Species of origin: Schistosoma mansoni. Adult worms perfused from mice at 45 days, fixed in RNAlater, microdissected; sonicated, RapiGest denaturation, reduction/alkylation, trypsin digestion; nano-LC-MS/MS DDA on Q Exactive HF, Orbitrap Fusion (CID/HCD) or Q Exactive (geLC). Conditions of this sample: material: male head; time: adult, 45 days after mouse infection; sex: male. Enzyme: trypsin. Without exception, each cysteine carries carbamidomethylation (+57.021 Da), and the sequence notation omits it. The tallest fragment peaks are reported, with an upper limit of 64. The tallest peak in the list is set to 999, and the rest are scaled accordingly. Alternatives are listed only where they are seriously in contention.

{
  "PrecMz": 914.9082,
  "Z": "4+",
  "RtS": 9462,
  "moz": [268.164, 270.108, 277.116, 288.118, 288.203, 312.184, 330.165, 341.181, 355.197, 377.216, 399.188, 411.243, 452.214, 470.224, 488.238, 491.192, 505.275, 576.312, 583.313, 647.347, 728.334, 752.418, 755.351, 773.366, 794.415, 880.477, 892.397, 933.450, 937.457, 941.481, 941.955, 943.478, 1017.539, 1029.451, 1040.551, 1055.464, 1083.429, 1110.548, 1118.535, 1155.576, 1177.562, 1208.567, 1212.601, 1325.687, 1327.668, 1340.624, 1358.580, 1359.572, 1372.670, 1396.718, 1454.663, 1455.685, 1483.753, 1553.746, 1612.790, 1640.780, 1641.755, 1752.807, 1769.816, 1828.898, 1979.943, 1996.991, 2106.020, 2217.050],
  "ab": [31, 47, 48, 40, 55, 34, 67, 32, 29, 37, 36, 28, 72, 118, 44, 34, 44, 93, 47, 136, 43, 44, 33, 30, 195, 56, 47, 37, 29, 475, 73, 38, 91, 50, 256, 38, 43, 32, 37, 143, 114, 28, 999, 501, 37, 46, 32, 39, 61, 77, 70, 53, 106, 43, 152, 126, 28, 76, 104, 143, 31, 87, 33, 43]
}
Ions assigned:
312.184 y2 +HR
411.243 y3 +V
752.418 y6 +NNI
880.477 y7 +Q
1017.539 y8 +H
1177.562 y9 +C
1340.624 y10 +Y
1454.663 y11 +N
1553.746 y12 +V
1640.780 y13 +S
1769.816 y14 +E
941.955 y15 2+ +I
277.116 b2 +EF
1752.807 y14-NH3
933.450 y15-NH3 2+
2106.020 y17-H2O
Proposed sequence: EFYSEADASNCMQQIIESVNYCHQNNIVHR
Conf.: 90%
Matched intensity: 17%
Bonds covered: 13 of 29